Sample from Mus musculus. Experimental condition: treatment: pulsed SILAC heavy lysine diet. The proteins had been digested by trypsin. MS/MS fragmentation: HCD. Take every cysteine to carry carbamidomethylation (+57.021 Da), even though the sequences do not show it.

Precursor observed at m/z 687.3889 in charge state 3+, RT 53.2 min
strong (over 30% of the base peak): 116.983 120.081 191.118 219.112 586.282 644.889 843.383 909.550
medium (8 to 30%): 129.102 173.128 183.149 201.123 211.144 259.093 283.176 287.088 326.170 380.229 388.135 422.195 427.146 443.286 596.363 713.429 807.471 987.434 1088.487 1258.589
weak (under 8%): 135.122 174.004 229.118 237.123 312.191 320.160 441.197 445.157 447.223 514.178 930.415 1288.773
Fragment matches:
| m/z | ion |
|---|---|
| 120.081 | imm F |
| 183.149 | int(PI-CO) |
| 191.118 | a2 |
| 201.123 | int(LD-CO) |
| 211.144 | int(PI) |
| 219.112 | b2 |
| 229.118 | int(LD) |
| 283.176 | int(PGK) |
| 326.170 | int(LDP) |
| 380.229 | int(PPGK) |
| 441.197 | int(DPID) |
| 447.223 | b4 |
| 596.363 | y11++ |
| 644.889 | y12++ |
| 713.429 | y6 |
| 807.471 | y15++ |
| 909.550 | y8 |
| 1288.773 | y12 |
First choice: FALDPIDPPGKPVPLNITR (probable)
PTMs: none
Error: -0.8 ppm
Backbone bonds with an ion: 6 of 18
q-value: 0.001
Peptide ends: one end was not made by the enzyme
Order taken from the database: F1-A2, L3-D4, P5-D7, P9-K11, P12-V13, P14-R19